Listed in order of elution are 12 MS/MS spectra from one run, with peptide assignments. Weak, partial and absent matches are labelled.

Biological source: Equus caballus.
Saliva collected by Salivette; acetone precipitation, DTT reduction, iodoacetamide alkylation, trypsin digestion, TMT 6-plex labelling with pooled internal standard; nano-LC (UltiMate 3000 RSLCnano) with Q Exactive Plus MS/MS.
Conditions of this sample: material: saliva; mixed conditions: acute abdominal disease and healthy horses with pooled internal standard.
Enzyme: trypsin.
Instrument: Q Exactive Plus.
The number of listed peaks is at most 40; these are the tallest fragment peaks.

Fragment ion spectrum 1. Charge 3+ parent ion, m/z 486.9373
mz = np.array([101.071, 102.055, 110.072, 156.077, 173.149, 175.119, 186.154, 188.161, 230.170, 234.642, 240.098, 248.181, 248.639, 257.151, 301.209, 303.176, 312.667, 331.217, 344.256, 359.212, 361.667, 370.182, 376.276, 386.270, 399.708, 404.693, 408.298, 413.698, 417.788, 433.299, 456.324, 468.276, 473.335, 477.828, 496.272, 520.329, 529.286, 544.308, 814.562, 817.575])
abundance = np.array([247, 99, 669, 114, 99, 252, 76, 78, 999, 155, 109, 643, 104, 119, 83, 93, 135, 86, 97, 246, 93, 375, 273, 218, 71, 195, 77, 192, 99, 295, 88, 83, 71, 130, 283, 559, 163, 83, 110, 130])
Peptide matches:
1. [TMT6plex]-EHQDSISGK[TMT6plex] 99%
Chemical formula: C56[13C]8H105N15[15N]2O21 | Cleavages seen: 8 of 8 | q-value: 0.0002 | Neutral mass: 1457.790 Da | Order taken from the database: none
Fragment ions:
230.170,intact tag
110.072,Imm-H
520.329,y3+
370.182,b4++
433.299,y2+
496.272,b2+
376.276,y1+
101.071,Imm-Q
359.212,b1+
404.693,b5-H2O++
413.698,b5++
312.667,b3++
248.639,b2++
102.055,Imm-E
361.667,b4-NH3++
331.217,a1+
468.276,a2+

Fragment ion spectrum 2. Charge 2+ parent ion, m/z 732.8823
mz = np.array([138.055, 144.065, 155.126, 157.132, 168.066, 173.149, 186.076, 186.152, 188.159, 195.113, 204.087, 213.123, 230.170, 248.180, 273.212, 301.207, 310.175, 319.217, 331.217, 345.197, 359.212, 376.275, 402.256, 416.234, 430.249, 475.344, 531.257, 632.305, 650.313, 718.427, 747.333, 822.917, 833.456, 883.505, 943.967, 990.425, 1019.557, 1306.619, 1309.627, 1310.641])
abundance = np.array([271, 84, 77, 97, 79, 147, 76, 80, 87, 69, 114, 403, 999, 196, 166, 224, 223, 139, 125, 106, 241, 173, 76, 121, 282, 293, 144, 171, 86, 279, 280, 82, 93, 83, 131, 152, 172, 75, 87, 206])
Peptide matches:
1. [TMT6plex]-EGDC[Carbamidomethyl]PVGSGK[TMT6plex] isolated at M+1 50%
Neutral mass: 1463.750 Da (M+1 peak)
Fragment ions:
230.170,intact tag
359.212,b1+
376.275,y1+
531.257,b3+
331.217,a1+
416.234,b2+

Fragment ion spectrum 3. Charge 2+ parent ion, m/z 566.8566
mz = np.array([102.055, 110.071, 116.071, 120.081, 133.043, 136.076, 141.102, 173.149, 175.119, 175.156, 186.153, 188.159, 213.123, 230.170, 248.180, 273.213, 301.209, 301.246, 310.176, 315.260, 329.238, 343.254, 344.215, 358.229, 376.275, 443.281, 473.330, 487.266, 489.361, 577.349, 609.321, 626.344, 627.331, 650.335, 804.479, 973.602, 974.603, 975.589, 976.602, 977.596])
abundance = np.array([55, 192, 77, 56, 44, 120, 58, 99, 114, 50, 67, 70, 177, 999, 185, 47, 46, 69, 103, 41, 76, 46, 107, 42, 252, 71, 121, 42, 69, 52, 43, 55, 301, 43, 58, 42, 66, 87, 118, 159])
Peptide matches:
1. [TMT6plex]-VNLGGSK[TMT6plex] 70%
Neutral mass: 1131.699 Da
Fragment ions:
230.170,intact tag
376.275,y1+
329.238,b1+
443.281,b2+
301.246,a1+
804.479,y6+
577.349,y4+

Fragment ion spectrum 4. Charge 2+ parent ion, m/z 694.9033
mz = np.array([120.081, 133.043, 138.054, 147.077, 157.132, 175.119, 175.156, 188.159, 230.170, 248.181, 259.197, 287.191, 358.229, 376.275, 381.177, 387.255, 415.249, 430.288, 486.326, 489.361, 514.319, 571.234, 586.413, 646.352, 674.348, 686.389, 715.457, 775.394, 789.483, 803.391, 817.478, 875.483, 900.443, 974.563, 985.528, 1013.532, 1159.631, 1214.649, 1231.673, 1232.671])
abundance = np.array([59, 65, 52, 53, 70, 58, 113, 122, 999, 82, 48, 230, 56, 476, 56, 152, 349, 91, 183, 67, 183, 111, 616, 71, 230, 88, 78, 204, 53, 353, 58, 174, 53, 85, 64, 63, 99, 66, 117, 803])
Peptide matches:
1. [TMT6plex]-GQVC[Carbamidomethyl]EPLK[TMT6plex] 99%
Chemical formula: C55[13C]8H107N13[15N]2O17S | Cleavages seen: 7 of 7 | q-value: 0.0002 | Neutral mass: 1387.792 Da | Order taken from the database: none
Fragment ions:
230.170,intact tag
586.413,y3+
376.275,y1+
803.391,b5+
415.249,b2+
674.348,b4+
287.191,b1+
775.394,a5+
514.319,b3+
486.326,a3+
875.483,y5+
387.255,a2+
686.389,prec-NH3++
715.457,y4+
646.352,a4+
489.361,y2+
133.043,Imm-C(cam)
985.528,a7+
1013.532,b7+
358.229,y4++
900.443,b6+
259.197,a1+

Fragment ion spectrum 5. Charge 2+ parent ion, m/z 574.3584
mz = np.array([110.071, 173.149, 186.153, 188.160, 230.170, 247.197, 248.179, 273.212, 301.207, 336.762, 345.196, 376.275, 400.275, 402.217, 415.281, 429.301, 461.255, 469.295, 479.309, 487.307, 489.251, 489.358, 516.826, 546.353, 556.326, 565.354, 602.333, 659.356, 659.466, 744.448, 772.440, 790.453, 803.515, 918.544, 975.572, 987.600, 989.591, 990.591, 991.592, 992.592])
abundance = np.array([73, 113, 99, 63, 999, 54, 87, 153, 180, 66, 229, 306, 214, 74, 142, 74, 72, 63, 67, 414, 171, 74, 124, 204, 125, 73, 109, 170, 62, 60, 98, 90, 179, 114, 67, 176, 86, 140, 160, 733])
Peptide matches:
1. [TMT6plex]-DGSLGLK[TMT6plex] 99%
Chemical formula: C45[13C]8H92N10[15N]2O15 | Cleavages seen: 6 of 6 | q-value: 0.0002 | Neutral mass: 1146.702 Da | Order taken from the database: none
Fragment ions:
230.170,intact tag
376.275,y1+
345.196,b1+
803.515,y6+
489.251,b3+
659.356,b5+
602.333,b4+
772.440,b6+
489.358,y2+
402.217,b2+
565.354,prec-H2O++
461.255,a3+
659.466,y4+
744.448,a6+

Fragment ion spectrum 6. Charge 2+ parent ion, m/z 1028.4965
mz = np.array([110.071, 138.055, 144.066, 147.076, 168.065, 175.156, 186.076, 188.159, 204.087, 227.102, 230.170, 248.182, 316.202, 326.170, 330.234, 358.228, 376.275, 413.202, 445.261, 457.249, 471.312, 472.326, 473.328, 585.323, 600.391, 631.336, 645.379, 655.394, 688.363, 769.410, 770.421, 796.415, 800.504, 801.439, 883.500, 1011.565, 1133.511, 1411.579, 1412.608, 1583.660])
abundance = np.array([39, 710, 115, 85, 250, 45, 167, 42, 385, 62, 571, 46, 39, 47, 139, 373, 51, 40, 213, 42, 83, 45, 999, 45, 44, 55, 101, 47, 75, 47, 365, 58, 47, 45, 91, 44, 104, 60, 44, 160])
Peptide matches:
1. [TMT6plex]-QLC[Carbamidomethyl]GLC[Carbamidomethyl]GDYN[Deamidated]GDPK[TMT6plex] 90%
Chemical formula: C81[13C]8H140N20[15N]2O29S2 | Cleavages seen: 8 of 13 | Neutral mass: 2054.978 Da | Order taken from the database: C6-N10, G11-D12
Fragment ions:
473.328,y2+
230.170,intact tag
358.228,b1+
1583.660,b12+
330.234,a1+
645.379,y4+
471.312,b2+
688.363,b4+
631.336,b3+
376.275,y1+
801.439,b5+

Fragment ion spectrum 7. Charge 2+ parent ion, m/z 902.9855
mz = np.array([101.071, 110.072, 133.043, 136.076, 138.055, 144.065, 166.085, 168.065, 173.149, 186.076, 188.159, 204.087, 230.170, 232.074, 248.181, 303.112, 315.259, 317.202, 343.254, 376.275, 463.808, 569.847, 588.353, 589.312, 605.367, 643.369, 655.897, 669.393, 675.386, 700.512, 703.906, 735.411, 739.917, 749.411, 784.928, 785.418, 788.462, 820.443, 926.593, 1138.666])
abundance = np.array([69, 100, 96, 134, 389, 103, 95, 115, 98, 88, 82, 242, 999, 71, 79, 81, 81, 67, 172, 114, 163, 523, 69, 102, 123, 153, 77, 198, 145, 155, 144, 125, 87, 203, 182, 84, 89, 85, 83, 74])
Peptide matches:
1. [TMT6plex]-LK[TMT6plex]PEPDAQC[Carbamidomethyl]AAF 99%
Chemical formula: C75[13C]8H131N17[15N]2O23S | Cleavages seen: 9 of 11 | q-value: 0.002 | Neutral mass: 1803.956 Da | Order taken from the database: P3-E4, P5-D6
Fragment ions:
230.170,intact tag
569.847,b6++
749.411,b9++
669.393,b8++
784.928,b10++
343.254,b1+
700.512,b2+
605.367,b7++
133.043,Imm-C(cam)
166.085,y1+
820.443,b11++
926.593,b4+
315.259,a1+
303.112,C[Carbamidomethyl]AA internal
1138.666,b6+
101.071,Imm-Q

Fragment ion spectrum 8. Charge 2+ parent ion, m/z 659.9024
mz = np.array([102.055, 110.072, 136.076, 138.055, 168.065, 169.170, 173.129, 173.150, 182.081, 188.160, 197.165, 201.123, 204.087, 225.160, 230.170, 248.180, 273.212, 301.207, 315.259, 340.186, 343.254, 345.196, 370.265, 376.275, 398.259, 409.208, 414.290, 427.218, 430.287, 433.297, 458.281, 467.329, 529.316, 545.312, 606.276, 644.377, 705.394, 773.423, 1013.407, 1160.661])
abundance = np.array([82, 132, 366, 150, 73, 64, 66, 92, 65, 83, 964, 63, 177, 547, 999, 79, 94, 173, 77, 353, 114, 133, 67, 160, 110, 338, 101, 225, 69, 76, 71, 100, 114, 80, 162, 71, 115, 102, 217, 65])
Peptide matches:
1. [TMT6plex]-DLSVEIGK[TMT6plex] 90%
Chemical formula: C53[13C]8H105N11[15N]2O18 | Cleavages seen: 7 of 7 | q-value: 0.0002 | Neutral mass: 1317.790 Da | Order taken from the database: none
Fragment ions:
230.170,intact tag
376.275,y1+
345.196,b1+
773.423,b5+
102.055,Imm-E
545.312,b3+
433.297,y2+
644.377,b4+
458.281,b2+
430.287,a2+

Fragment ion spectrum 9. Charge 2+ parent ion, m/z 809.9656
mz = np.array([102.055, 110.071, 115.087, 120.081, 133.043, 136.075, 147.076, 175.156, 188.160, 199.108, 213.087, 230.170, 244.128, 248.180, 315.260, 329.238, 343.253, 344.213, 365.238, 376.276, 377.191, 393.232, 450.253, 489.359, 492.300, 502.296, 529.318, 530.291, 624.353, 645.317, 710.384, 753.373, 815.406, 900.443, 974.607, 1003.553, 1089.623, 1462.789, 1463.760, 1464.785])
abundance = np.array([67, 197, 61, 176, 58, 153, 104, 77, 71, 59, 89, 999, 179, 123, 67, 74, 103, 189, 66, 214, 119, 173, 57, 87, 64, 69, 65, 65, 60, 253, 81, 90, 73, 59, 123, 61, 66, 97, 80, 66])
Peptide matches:
1. [TMT6plex]-NWN[Deamidated]GSVEILK[TMT6plex] 99%
Chemical formula: C68[13C]8H121N15[15N]2O21 | Cleavages seen: 5 of 9 | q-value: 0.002 | Neutral mass: 1617.917 Da | Order taken from the database: G4-I8
Fragment ions:
230.170,intact tag
645.317,b3+
376.276,y1+
344.213,b1+
244.128,GSV internal
974.607,y7+
489.359,y2+
502.296,a2+
102.055,Imm-E
1089.623,y8+
530.291,b2+

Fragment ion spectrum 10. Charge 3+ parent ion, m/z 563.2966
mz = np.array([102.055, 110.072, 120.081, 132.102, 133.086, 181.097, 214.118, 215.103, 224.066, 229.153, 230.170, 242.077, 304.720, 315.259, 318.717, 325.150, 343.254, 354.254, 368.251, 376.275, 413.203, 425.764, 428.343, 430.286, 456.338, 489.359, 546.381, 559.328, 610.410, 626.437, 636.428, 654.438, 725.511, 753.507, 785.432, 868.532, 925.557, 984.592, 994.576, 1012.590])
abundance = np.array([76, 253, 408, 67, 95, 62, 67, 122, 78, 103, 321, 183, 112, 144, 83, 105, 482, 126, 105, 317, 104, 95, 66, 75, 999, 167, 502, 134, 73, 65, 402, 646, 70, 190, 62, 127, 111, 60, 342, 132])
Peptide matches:
1. [TMT6plex]-ISEFENDEHIIL 40%
Neutral mass: 1686.868 Da
Fragment ions:
343.254,b1+
120.081,Imm-F
230.170,intact tag
110.072,Imm-H
315.259,a1+
559.328,b3+
102.055,Imm-E
430.286,b2+
132.102,y1+

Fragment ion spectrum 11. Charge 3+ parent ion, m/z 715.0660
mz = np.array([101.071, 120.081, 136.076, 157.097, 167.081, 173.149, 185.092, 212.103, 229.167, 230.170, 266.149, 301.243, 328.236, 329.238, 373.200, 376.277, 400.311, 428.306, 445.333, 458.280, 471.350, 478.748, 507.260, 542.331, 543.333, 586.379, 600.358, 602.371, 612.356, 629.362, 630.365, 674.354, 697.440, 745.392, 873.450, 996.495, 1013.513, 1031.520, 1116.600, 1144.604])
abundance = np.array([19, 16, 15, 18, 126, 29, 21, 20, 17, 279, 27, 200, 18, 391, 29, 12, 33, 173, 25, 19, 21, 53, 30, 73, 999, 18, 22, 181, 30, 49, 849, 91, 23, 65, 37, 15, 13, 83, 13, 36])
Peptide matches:
1. [TMT6plex]-FIYDNNLVSQLETK[TMT6plex] isolated at M+1 35%
Neutral mass: 2142.176 Da (M+1 peak)
Fragment ions:
230.170,intact tag
101.071,Imm-Q
120.081,Imm-F
136.076,Imm-Y
996.495,b6+
376.277,y1+

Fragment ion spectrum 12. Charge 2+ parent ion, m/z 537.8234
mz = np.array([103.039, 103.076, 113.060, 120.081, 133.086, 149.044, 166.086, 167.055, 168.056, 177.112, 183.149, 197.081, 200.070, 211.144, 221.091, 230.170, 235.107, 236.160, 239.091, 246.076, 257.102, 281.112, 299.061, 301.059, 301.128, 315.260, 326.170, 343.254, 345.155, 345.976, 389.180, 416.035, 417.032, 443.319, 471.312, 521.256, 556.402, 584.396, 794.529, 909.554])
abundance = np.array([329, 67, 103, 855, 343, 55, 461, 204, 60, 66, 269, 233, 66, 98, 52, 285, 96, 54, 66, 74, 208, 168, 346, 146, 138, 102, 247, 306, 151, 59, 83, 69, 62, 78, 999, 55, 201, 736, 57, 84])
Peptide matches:
1. [TMT6plex]-IQLPLDF 95%
Chemical formula: C49[13C]4H84N9[15N]O13 | Cleavages seen: 5 of 6 | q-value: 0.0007 | Neutral mass: 1073.632 Da | Order taken from the database: P4-L5
Fragment ions:
471.312,b2+
120.081,Imm-F
584.396,b3+
166.086,y1+
343.254,b1+
230.170,intact tag
183.149,LP-CO internal
326.170,PLD internal
556.402,a3+
281.112,y2+
315.260,a1+
211.144,LP internal
909.554,b6+
443.319,a2+
794.529,b5+